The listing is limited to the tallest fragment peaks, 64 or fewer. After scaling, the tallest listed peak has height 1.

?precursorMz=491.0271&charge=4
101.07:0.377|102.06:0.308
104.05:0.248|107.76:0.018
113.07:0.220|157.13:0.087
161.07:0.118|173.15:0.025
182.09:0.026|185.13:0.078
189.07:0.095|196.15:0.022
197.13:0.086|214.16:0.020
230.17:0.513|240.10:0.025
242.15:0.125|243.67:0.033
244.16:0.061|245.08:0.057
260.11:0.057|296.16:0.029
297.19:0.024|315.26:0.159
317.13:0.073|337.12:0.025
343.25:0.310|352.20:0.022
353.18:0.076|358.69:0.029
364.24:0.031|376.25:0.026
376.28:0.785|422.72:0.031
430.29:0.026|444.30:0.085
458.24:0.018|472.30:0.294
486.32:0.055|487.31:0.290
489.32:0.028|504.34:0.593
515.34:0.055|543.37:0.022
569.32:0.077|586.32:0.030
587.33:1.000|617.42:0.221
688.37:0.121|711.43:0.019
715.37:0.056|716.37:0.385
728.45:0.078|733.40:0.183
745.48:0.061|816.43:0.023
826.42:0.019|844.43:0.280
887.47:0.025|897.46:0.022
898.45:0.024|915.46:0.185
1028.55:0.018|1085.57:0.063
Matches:
1) [TMT6plex]-IEDEQALGMQLQK[TMT6plex], probability 99%
Mods: a TMT 6/10/11-plex tag on the N-terminus and a TMT 6/10/11-plex tag on K13
Molecular formula: C79[13C]8H147N19[15N]2O27S
Calculated monoisotopic mass: 1960.0705 Da
Precursor error: +4.5 ppm
Bonds covered: 12 of 12
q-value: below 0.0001
Neutral mass: 1960.079 Da
Assignments:
376.28 y1
504.34 y2
617.42 y3
745.48 y4
343.25 b1
472.30 b2
587.33 b3
716.37 b4
844.43 b5
915.46 b6
1028.55 b7
1085.57 b8
486.32 y2-18
487.31 y2-17
244.16 y2-17^2
728.45 y4-17
569.32 b3-18
826.42 b5-18
897.46 b6-18
315.26 a1
444.30 a2
688.37 a4
816.43 a5
887.47 a6
157.13 AL-28 internal
161.07 GM-28 internal
185.13 AL internal
189.07 GM internal
214.16 QL-28 internal
242.15 QL internal
245.08 ED internal
260.11 MQ internal
317.13 GMQ internal
101.07 imm. Q
102.06 imm. E
104.05 imm. M
230.17 intact tag

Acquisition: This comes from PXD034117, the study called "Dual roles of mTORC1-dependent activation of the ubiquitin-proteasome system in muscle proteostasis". The sample material stems from Mus musculus. Conditions of this sample: material: skeletal muscle. The sample was digested using trypsin. Instrument: Q Exactive HF.